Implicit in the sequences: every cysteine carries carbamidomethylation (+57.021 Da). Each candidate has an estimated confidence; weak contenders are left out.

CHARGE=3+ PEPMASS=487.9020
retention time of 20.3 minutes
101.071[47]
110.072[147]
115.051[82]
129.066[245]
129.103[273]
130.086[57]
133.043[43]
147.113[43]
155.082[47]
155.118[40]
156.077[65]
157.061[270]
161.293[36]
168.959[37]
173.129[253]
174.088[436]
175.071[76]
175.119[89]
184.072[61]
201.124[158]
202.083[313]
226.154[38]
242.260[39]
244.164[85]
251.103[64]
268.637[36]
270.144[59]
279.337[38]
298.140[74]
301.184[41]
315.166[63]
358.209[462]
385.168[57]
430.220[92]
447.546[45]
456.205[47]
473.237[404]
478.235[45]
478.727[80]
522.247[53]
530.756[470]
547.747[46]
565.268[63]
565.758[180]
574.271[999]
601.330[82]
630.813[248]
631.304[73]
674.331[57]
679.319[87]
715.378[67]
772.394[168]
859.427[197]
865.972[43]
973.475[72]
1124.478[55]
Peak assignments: y12++ at 574.271, y11++ at 530.756, y4 at 358.209, a2 at 174.088, y5 at 473.237, b2 at 202.083, y1-H2O at 129.103, SS-H2O internal at 157.061, SL-CO internal at 173.129, y13++ at 630.813, y9 at 859.427, y12-NH3++ at 565.758, y8 at 772.394, SL internal at 201.124, y9++ at 430.220, y2 at 244.164, GG internal at 115.051, y6 at 601.330, y10-NH3++ at 478.727, SS internal at 175.071, b3-NH3 at 298.140, y10 at 973.475, y7 at 715.378, b3 at 315.166, y12-H2O++ at 565.268, b2-H2O at 184.072, y14++ at 674.331, b4-NH3 at 385.168, y1-NH3 at 130.086, y11-NH3++ at 522.247, GP internal at 155.082, y5-NH3 at 456.205, y10-H2O++ at 478.235, y1 at 147.113, y3 at 301.184, y2-H2O at 226.154
Possible identities:
1. NSLSSNSGNKN(deam)GGPK (very strong, 99%)
Modified residues: deamidation on N11
Precursor error: -0.9 ppm
Bonds covered: 14 of 14
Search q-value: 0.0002
Protein match: Sciellin (Scel, Q9EQG3)
Location: 525-539

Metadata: Species sampled: Mus musculus. Anti-Anks3 immunoprecipitation with Protein G magnetic beads; SDS-PAGE, 75 kDa band excised, in-gel reduction, alkylation and trypsin digestion; nanoACQUITY C18 nanoLC, Orbitrap HCD MS/MS, label-free quantitation, triplicate injections. The sample: strain: Pkd1 flox/flox; Pax8rtTA; TetOCre; material: primary kidney cell culture; extract: anti-Anks3 immunoprecipitate, 75 kDa gel band. Cleavage enzyme: trypsin. The instrument in this experiment was Q Exactive Plus.